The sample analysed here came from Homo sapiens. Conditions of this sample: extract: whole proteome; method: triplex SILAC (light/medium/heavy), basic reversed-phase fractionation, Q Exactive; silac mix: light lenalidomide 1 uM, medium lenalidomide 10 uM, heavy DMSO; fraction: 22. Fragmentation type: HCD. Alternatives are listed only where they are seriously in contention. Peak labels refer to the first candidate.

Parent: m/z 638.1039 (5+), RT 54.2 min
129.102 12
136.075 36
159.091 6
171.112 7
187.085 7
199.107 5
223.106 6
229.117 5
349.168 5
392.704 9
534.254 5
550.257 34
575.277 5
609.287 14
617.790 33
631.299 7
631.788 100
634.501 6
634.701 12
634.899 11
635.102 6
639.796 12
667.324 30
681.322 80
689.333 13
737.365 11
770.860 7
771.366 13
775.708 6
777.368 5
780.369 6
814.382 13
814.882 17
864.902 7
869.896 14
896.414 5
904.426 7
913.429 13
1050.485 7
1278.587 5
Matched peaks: y3 +KDS at 349.17, y5 +NA at 534.25, y7 +DK at 777.37, y9 +C[Carbamidomethyl]L at 1050.49, y10^2 +V at 575.28, y11 +E at 1278.59, y11^2 at 639.80, y12^2 +V at 689.33, y13^2 +Y at 770.86, y14^2 +S at 814.38, y15^2 +T at 864.90, y16^2 +P at 913.43, y16^3 at 609.29, b6^2 at 392.70, b9^2 +EEG at 550.26, b10^2 +Y at 631.79, b11^2 +V at 681.32, b13^2 +PT at 780.37, y16-H2O^2 at 904.43, b7-NH3 at 896.41, b13-H2O^2 at 771.37, b14-H2O^2 at 814.88, precursor-H2O^5 at 634.50, precursor-NH3^5 at 634.70, internal PT-CO at 171.11, internal PT at 199.11, internal VE at 229.12, imm(Y) at 136.08, precursor-NH3^5 13C at 634.90, precursor-NH3^5 13C2 at 635.10
Candidate peptides: {"IRRNEDEEGYVPTSYVEVC[Carbamidomethyl]LDKNAKDS": "high, 99%"}
Formula: C134H212N38O50S
Matched intensity: 78%
Backbone bonds with an ion: 14 of 26
Protein: Formin-binding protein 1 (FNBP1, Q96RU3)
Location: 591-617
Residues whose order the peaks leave open: I1-D6, E7-G9, C19-L20, D21-K22, N23-A24, K25-S27